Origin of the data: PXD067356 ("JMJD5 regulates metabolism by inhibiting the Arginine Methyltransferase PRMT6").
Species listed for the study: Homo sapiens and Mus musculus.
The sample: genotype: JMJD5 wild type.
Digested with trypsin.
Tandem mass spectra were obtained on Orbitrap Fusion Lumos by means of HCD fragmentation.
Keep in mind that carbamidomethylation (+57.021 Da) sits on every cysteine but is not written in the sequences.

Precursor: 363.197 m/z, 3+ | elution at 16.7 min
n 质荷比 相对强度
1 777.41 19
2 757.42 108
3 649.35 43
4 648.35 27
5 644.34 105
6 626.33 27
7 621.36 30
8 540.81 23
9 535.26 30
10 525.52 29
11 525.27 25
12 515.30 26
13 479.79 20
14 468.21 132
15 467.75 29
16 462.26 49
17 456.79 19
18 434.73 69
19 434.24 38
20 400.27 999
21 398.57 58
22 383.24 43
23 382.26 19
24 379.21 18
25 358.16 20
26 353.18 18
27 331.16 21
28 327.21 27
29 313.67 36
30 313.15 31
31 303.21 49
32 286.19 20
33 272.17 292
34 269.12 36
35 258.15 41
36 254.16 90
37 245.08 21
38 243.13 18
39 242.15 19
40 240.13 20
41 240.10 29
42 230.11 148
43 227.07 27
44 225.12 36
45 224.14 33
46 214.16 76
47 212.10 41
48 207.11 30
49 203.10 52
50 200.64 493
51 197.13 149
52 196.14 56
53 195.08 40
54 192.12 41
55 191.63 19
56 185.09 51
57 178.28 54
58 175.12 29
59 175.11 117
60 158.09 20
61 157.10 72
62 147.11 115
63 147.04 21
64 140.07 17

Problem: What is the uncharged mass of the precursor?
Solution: 1086.569 Da; that is (m/z − 1.00728) times 3.

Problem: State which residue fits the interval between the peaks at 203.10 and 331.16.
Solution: A residue mass of 128.06, that of glutamine (Q), matches the observed gap of 128.06.

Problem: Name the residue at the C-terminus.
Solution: It is lysine (K).

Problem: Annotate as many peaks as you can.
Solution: y1 +K = 147.11 | y2 +R = 303.21 | y3 +P = 400.27 | y3(2+) = 200.64 | y4 +D = 515.30 | y5 +E = 644.34 | y6 +I = 757.42 | y6(2+) = 379.21 | b2 +TT = 203.10 | b3 +Q = 331.16 | y2-NH3 = 286.19 | y3-H2O = 382.26 | y3-NH3 = 383.24 | y3-NH3(2+) = 192.12 | y5-H2O = 626.33 | y5-H2O(2+) = 313.67 | y7-H2O(2+) = 434.24 | y7-NH3(2+) = 434.73 | b2-H2O = 185.09 | b3-H2O = 313.15 | a2 = 175.11 | int. TQ-H2O = 212.10 | int. QI-CO = 214.16 | int. IE-H2O = 225.12 | int. ED-H2O = 227.07 | int. TQ = 230.11 | int. QI = 242.15 | int. IE = 243.13 | int. ED = 245.08 | int. PR = 254.16 | int. IED = 358.16

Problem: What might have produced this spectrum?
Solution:
1. TTQIEDPRK: very high, 99%